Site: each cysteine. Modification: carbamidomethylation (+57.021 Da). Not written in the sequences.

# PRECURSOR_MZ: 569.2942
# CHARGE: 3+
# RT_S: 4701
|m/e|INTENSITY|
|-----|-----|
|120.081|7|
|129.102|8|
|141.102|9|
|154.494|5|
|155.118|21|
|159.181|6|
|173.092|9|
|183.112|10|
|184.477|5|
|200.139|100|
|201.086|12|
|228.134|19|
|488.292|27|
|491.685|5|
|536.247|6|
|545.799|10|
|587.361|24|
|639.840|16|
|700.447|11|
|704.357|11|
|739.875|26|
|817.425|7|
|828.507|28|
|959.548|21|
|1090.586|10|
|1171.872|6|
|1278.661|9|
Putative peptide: NIAESTMMQIVGRQK
Estimated confidence: 0.99
Calculated monoisotopic mass: 1704.8651 Da
Error: -2.5 ppm
Bond coverage: 9 of 14
Fragment assignments: 129.102 y1-H2O, 173.092 AE-CO internal, 200.139 a2, 201.086 AE internal, 228.134 b2, 488.292 y4, 545.799 y9²⁺, 587.361 y5, 639.840 y11²⁺, 700.447 y6, 704.357 y12²⁺, 739.875 y13²⁺, 828.507 y7, 959.548 y8, 1090.586 y9, 1278.661 y11

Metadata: This sample is of Trichoplusia ni origin. Sample details: strain: High Five cells; material: purified recombinant human UBR4/KCMF1/CALM1 complex with copurified insect proteins; extract: HisTrap affinity and size-exclusion purification. Digestion enzyme: trypsin. Precursors were fragmented using HCD; instrument: Orbitrap Exploris 480.